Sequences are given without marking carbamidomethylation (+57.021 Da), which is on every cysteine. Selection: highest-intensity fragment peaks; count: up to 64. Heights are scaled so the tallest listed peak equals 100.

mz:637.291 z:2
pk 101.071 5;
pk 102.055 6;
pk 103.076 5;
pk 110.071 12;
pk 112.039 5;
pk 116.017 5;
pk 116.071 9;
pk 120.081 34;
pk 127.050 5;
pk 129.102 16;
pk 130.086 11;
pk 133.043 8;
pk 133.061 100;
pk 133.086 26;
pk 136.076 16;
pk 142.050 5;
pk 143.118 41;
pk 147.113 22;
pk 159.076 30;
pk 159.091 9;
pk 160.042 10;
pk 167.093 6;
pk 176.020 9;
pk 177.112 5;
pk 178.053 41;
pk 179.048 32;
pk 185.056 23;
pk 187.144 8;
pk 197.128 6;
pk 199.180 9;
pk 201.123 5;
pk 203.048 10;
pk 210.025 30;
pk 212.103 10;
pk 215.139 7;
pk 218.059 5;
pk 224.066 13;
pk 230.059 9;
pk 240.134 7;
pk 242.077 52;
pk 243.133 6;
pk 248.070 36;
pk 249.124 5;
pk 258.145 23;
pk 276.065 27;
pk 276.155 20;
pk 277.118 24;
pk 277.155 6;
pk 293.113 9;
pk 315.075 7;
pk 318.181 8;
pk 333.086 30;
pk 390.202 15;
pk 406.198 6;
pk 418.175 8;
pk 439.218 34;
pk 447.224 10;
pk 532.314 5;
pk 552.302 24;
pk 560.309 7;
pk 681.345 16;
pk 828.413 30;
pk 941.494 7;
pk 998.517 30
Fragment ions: {"102.055": "E immonium", "120.081": "F immonium", "129.102": "y(1)-H2O", "130.086": "y(1)-NH3", "133.043": "C(cam) immonium", "136.076": "Y immonium", "147.113": "y(1)", "248.070": "a(2)", "258.145": "y(2)-H2O", "276.065": "b(2)", "276.155": "y(2)", "315.075": "b(3)-H2O", "318.181": "internal-GLF", "333.086": "b(3)", "390.202": "internal-LFE", "406.198": "y(6)-NH3++", "439.218": "y(3)", "447.224": "internal-GLFE", "552.302": "y(4)", "681.345": "y(5)", "828.413": "y(6)", "941.494": "y(7)", "998.517": "y(8)"}
Likeliest peptide: N(deam)CGLFELYEK
Conf.: confident
Modifications: deamidation on N1; Formula: C57H84N12O19S; Bond coverage: 8 of 9; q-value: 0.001; Order not fixed by the main ion series: N1-C2

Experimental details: The sample is from Macrostomum lignano. The protein sample was treated with trypsin for digestion. Which instrument and fragmentation? Q Exactive and HCD.